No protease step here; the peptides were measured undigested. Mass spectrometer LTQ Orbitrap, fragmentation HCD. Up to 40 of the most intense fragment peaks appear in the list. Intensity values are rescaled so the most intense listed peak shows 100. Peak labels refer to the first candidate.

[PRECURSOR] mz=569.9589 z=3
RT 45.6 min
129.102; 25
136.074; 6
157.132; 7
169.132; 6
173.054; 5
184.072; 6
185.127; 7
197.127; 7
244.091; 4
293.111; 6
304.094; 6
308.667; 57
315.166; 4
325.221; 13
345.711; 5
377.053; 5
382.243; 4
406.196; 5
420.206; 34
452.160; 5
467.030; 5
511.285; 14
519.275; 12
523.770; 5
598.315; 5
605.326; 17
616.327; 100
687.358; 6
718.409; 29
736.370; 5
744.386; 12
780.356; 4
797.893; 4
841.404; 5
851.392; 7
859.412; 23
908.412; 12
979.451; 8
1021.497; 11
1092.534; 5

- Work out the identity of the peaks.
  136.074: immonium Y, 157.132: a2, 169.132: int. PV-CO, 173.054: int. DG, 185.127: b2, 197.127: int. PV, 244.091: int. DGA, 293.111: int. YE, 304.094: int. MDG, 308.667: y6++, 315.166: int. KGE, 325.221: int. PVK, 382.243: int. PVKG, 406.196: int. YEI, 420.206: y4, 511.285: int. PVKGE, 519.275: y5, 598.315: y6-H2O, 605.326: b5, 616.327: y6, 687.358: y7, 718.409: b6, 744.386: y8, 797.893: y15++, 841.404: y9-H2O, 859.412: y9, 1021.497: b9, 1092.534: b10

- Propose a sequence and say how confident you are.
  IAKYEIMDGAPVKGES
Confidence: 99%
Alternatives: -

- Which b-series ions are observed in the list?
  b2, b5, b6, b9 and b10.